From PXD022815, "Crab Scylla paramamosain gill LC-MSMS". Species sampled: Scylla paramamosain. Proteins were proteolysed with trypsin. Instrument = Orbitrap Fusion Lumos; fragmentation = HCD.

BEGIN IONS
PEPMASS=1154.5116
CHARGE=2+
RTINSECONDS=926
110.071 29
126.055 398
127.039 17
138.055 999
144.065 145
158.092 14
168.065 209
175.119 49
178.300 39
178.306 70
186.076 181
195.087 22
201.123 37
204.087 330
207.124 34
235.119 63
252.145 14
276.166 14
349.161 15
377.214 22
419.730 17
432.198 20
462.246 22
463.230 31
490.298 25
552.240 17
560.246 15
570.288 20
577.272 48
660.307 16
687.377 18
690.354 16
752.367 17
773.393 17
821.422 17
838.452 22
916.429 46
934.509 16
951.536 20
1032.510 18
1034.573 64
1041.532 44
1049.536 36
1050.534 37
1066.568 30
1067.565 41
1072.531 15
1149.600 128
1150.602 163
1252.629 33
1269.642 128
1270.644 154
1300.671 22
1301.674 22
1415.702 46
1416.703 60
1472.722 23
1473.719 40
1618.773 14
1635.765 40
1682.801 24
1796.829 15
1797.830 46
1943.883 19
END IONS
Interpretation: DLPHN(HexNAc3Hex3Fuc1)ITTR, good, 90%
Mods: an N-glycan of composition HexNAc3Hex3Fuc1 on N5
Elemental formula: C93H154N18O49
Theoretical neutral mass: 2307.0112 Da
Intensity explained: 67%
Observed mass: 2307.009 Da
Order taken from the database: P3-H4
Fragment matches:
| m/z | ion |
|---|---|
| 138.055 | ox HexNAc fragment |
| 204.087 | ox HexNAc |
| 168.065 | ox HexNAc-2H2O |
| 186.076 | ox HexNAc-H2O |
| 1270.644 | Y1 iso1 |
| 144.065 | ox HexNAc fragment |
| 1269.642 | Y1 |
| 235.119 | PH internal |
| 1416.703 | Y1+Fuc iso1 |
| 175.119 | y1 |
| 577.272 | b5 |
| 1415.702 | Y1+Fuc |
| 1473.719 | Y2 iso1 |
| 201.123 | a2 |
| 207.124 | PH-CO internal |
| 463.230 | b4 |
| 1066.568 | Y0 |
| 110.071 | imm. H |
| 490.298 | y4 |
| 1472.722 | Y2 |
| 838.452 | y7 |
| 377.214 | y3 |
| 462.246 | LPHN internal |
| 951.536 | y8 |
| 773.393 | b7-H2O |
| 419.730 | y7++ |
| 821.422 | y7-NH3 |
| 934.509 | y8-NH3 |
| 690.354 | b6 |
| 349.161 | PHN internal |
| 1796.829 | Y4 |
| 560.246 | b5-NH3 |
| 158.092 | y1-NH3 |
| 1618.773 | Y2+Fuc |
| 276.166 | y2 |